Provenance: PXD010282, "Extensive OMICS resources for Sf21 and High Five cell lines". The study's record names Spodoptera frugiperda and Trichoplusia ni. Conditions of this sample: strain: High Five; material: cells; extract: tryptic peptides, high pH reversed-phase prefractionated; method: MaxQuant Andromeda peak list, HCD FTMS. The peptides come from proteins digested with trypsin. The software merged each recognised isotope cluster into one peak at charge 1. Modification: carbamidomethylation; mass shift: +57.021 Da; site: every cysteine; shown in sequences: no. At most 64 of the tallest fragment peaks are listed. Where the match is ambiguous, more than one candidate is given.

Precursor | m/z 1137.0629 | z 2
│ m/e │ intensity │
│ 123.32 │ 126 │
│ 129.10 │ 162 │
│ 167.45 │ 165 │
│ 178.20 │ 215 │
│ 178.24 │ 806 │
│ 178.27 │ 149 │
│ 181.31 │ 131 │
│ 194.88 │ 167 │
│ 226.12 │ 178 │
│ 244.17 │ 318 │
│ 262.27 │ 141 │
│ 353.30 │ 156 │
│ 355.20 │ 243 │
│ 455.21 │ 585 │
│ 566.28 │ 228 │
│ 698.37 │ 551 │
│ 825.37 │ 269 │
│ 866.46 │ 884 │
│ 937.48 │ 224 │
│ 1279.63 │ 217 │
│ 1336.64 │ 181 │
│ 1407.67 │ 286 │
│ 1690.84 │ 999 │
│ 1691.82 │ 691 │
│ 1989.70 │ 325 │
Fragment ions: y_2 +PK 244.17 | y_6 698.37 | y_8 +PA 866.46 | y_9 +A 937.48 | y_13 1279.63 | y_17 1690.84 | b_4 455.21 | b_13 1336.64 | b_14 +A 1407.67 | y_1-H2O 129.10 | y_3-H2O 355.20 | b_5-NH3 566.28 | int(PQ) 226.12
Candidate: GPWNKPQADAEAAAPAPVEEPK
How sure: 90%
Molecular formula: C101H153N27O33
Share of listed intensity explained: 60%
Protein: Protein CDV3 homolog (LOC113504094, A0A7E5WMP0)
Position in protein: 109-130
Species: Trichoplusia ni